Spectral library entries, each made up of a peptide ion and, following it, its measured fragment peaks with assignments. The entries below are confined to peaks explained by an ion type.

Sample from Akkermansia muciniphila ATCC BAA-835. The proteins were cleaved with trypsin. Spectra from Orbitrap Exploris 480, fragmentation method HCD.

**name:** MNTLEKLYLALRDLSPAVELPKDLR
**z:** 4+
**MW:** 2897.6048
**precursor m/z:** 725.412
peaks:
mz=102.055 | rel=17.3 | ion=imm E; mz=104.053 | rel=53.0 | ion=imm M; mz=136.076 | rel=7.9 | ion=imm Y; mz=157.134 | rel=8.5 | ion=internal-LA-28; mz=185.129 | rel=8.0 | ion=internal-LA; mz=216.098 | rel=7.0 | ion=internal-NT; mz=246.090 | rel=14.3 | ion=b2; mz=288.203 | rel=96.7 | ion=y2;
mz=314.692 | rel=31.4 | ion=y5^2; mz=329.128 | rel=7.8 | ion=b3-18; mz=341.180 | rel=10.8 | ion=internal-PKD; mz=347.137 | rel=18.5 | ion=b3; mz=371.235 | rel=16.5 | ion=y6^2; mz=628.377 | rel=100.0 | ion=y5; mz=664.135 | rel=8.3 | ion=y23^4; mz=664.391 | rel=12.1 | ion=y23^4 M+1;
mz=692.649 | rel=11.0 | ion=y24^4; mz=720.902 | rel=16.1 | ion=parent-18^4; mz=721.151 | rel=19.7 | ion=parent-17^4; mz=721.406 | rel=24.1 | ion=parent-17^4 M+1; mz=728.087 | rel=10.0 | ion=y19^3; mz=741.463 | rel=15.8 | ion=y6; mz=770.796 | rel=12.9 | ion=y20^3; mz=813.805 | rel=10.5 | ion=y21^3;
mz=830.446 | rel=8.2 | ion=b7; mz=837.972 | rel=6.7 | ion=b14^2; mz=851.493 | rel=11.2 | ion=y22^3; mz=870.502 | rel=24.1 | ion=y7; mz=871.146 | rel=40.9 | ion=b23^3; mz=881.487 | rel=25.8 | ion=b15^2; mz=885.185 | rel=11.8 | ion=y23^3; mz=923.206 | rel=11.9 | ion=y24^3;
mz=953.550 | rel=6.6 | ion=y17^2; mz=965.527 | rel=44.9 | ion=b17^2; mz=969.567 | rel=10.0 | ion=y8; mz=1015.073 | rel=16.0 | ion=b18^2; mz=1035.084 | rel=6.7 | ion=y18^2; mz=1035.588 | rel=12.9 | ion=y18^2 M+1; mz=1079.589 | rel=35.5 | ion=b19^2; mz=1091.631 | rel=7.5 | ion=y19^2;
mz=1106.570 | rel=9.4 | ion=b9; mz=1137.653 | rel=6.8 | ion=y10
Assignment confidence: secure, 99%

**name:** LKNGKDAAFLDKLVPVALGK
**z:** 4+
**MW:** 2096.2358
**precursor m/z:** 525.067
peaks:
mz=120.081 | rel=10.4 | ion=imm F; mz=129.102 | rel=100.0 | ion=y1-18; mz=130.086 | rel=4.5 | ion=y1-17; mz=147.113 | rel=6.6 | ion=y1; mz=169.134 | rel=10.3 | ion=internal-VP-28; mz=185.165 | rel=5.0 | ion=internal-LV-28; mz=186.123 | rel=4.7 | ion=y2-18; mz=197.129 | rel=7.5 | ion=internal-VP;
mz=204.134 | rel=17.0 | ion=y2; mz=213.160 | rel=2.4 | ion=internal-LV; mz=225.160 | rel=3.0 | ion=b2-17; mz=242.187 | rel=10.6 | ion=b2; mz=244.130 | rel=8.6 | ion=internal-KD; mz=244.166 | rel=6.2 | ion=y5^2; mz=268.165 | rel=14.7 | ion=internal-PVA; mz=292.692 | rel=46.2 | ion=y6^2;
mz=317.218 | rel=13.8 | ion=y3; mz=328.693 | rel=2.9 | ion=b6^2; mz=339.205 | rel=2.5 | ion=b3-17; mz=356.231 | rel=3.2 | ion=b3; mz=364.210 | rel=2.4 | ion=b7^2; mz=381.249 | rel=8.6 | ion=internal-PVAL; mz=388.255 | rel=27.1 | ion=y4; mz=399.727 | rel=4.9 | ion=b8^2;
mz=438.270 | rel=4.1 | ion=internal-PVALG; mz=456.279 | rel=5.1 | ion=internal-DKLV; mz=462.819 | rel=3.1 | ion=y9^2; mz=472.274 | rel=4.6 | ion=b13^3; mz=473.262 | rel=5.2 | ion=b9^2; mz=487.323 | rel=13.1 | ion=y5; mz=505.294 | rel=4.3 | ion=b14^3; mz=529.804 | rel=3.5 | ion=b10^2;
mz=576.876 | rel=3.0 | ion=y11^2; mz=578.310 | rel=6.0 | ion=b11-18^2; mz=584.376 | rel=98.8 | ion=y6; mz=587.316 | rel=10.9 | ion=b11^2; mz=619.360 | rel=8.4 | ion=y18^3; mz=642.363 | rel=10.9 | ion=b12-18^2; mz=650.409 | rel=5.9 | ion=y12^2; mz=651.365 | rel=15.2 | ion=b12^2;
mz=656.376 | rel=3.7 | ion=b6; mz=662.058 | rel=4.1 | ion=y19^3; mz=662.395 | rel=6.9 | ion=y19^3 M+1; mz=683.446 | rel=17.2 | ion=y7; mz=685.925 | rel=4.3 | ion=y13^2; mz=698.903 | rel=6.4 | ion=b13-18^2; mz=707.905 | rel=17.2 | ion=b13^2; mz=727.417 | rel=3.3 | ion=b7;
mz=757.437 | rel=7.3 | ion=b14^2; mz=778.953 | rel=4.2 | ion=y15^2; mz=796.530 | rel=8.9 | ion=y8; mz=798.440 | rel=7.0 | ion=b8; mz=928.524 | rel=2.5 | ion=y18^2; mz=945.519 | rel=9.4 | ion=b9; mz=1058.601 | rel=6.2 | ion=b10; mz=1173.628 | rel=8.3 | ion=b11
Assignment confidence: secure, 99%

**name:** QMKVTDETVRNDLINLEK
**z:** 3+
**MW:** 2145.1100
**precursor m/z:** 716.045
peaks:
mz=102.055 | rel=3.5 | ion=imm E; mz=104.053 | rel=4.9 | ion=imm M; mz=129.102 | rel=38.4 | ion=y1-18; mz=130.086 | rel=7.2 | ion=y1-17; mz=147.113 | rel=13.3 | ion=y1; mz=228.134 | rel=2.5 | ion=internal-IN; mz=232.111 | rel=5.0 | ion=a2; mz=242.096 | rel=6.5 | ion=b2-18;
mz=258.144 | rel=7.6 | ion=y2-18; mz=276.155 | rel=7.8 | ion=y2; mz=370.192 | rel=2.9 | ion=b3-18; mz=389.240 | rel=4.4 | ion=y3; mz=470.241 | rel=11.1 | ion=b4-17; mz=503.283 | rel=6.0 | ion=y4; mz=629.677 | rel=6.2 | ion=y16^3; mz=657.872 | rel=3.3 | ion=y11^2;
mz=685.332 | rel=2.6 | ion=b6-18; mz=686.319 | rel=2.6 | ion=b6-17; mz=700.334 | rel=4.0 | ion=b12-18^2; mz=700.830 | rel=6.5 | ion=b12-17^2; mz=710.041 | rel=65.2 | ion=parent-18^3; mz=710.372 | rel=100.0 | ion=parent-17^3; mz=722.393 | rel=11.2 | ion=y12^2; mz=729.457 | rel=2.6 | ion=y6;
mz=756.879 | rel=7.0 | ion=b13-18^2; mz=765.884 | rel=3.3 | ion=b13^2; mz=779.905 | rel=4.1 | ion=y13^2; mz=813.423 | rel=5.8 | ion=b14-18^2; mz=821.922 | rel=2.5 | ion=y14-17^2; mz=822.424 | rel=3.9 | ion=b14^2; mz=830.432 | rel=32.5 | ion=y14^2; mz=870.445 | rel=13.5 | ion=b15-18^2;
mz=879.966 | rel=27.1 | ion=y15^2; mz=926.989 | rel=3.8 | ion=b16-18^2; mz=927.479 | rel=4.8 | ion=b16-17^2; mz=935.504 | rel=2.5 | ion=y16-17^2; mz=935.994 | rel=2.2 | ion=b16^2; mz=944.012 | rel=22.6 | ion=y16^2; mz=991.505 | rel=12.5 | ion=b17-18^2; mz=1009.535 | rel=3.0 | ion=y17^2
Assignment confidence: secure, 99%